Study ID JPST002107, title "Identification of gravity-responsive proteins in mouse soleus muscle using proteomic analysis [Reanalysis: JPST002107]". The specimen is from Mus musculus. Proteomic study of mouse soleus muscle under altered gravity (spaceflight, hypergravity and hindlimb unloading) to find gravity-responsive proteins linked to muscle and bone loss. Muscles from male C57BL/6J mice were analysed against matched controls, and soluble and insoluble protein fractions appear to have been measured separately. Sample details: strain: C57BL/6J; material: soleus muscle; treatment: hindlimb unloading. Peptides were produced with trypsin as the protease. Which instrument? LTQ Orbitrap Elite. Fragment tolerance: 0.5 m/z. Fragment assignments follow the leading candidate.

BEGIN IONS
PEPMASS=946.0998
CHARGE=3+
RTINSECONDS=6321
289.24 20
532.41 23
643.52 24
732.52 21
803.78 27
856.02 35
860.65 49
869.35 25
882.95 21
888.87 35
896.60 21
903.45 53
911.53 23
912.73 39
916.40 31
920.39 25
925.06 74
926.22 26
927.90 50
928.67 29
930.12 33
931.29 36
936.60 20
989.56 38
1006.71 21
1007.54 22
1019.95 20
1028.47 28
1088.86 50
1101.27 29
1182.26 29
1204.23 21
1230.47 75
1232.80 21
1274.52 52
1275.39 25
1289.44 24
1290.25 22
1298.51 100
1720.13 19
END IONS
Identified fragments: y23++ = 1298.51 | y24+++ = 903.45 | b23++ = 1274.52 | b19++ = 1088.86 | y17++ = 927.90 | b14++ or y8 = 860.65 | y9 = 989.56 | b15++ = 888.87 | y21++ = 1182.26 | y23-H2O++ or y23-NH3++ = 1289.44 | y5 = 532.41 | y18++ = 1007.54 | y7 = 732.52 | y22++ = 1232.80 | y2 = 289.24
Candidate peptides:
1) [Carbamidomethyl]-AIMTYVSC[Carbamidomethyl]FYHAFAGAEQAETAANR: 55%
2) AIM[Carbamidomethyl]TYVSC[Carbamidomethyl]FYHAFAGAEQAETAANR: 10%
3) anything else: 35%
The peaks do not settle the modification site.